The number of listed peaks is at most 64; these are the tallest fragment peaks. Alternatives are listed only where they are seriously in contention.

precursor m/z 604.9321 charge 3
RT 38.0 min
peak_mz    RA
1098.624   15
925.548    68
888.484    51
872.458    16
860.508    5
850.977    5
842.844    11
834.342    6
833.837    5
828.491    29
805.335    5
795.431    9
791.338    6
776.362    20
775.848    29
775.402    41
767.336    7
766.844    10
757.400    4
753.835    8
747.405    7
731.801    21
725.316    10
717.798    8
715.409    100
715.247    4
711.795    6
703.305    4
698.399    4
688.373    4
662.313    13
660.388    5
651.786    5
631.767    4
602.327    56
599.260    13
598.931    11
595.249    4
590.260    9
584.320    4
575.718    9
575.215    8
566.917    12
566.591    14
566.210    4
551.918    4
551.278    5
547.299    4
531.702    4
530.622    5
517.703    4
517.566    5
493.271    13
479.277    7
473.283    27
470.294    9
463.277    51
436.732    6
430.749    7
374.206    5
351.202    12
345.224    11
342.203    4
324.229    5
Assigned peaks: y3 351.202 | y13^3 517.566 | y5 551.278 | y14^3 566.591 | y10^2 595.249 | precursor-18^3 598.931 | precursor-17^3 599.260 | y11^2 651.786 | y12^2 725.316 | y13-18^2 766.844 | y13-17^2 767.336 | y13^2 775.848
Putative peptide: DFTFIC(+57.02)PTEIAEFGK and a calcium ion in place of two protons (+37.947 Da), position not fixed by the fragments
Certainty: 40%
Alternatives: other [60%]

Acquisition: Biological source: Myxococcus xanthus DK 1622. Sample conditions: strain: DK1622 background; material: cells. Enzyme used for proteolysis: trypsin. Data were collected with HCD fragmentation on Orbitrap Exploris 480.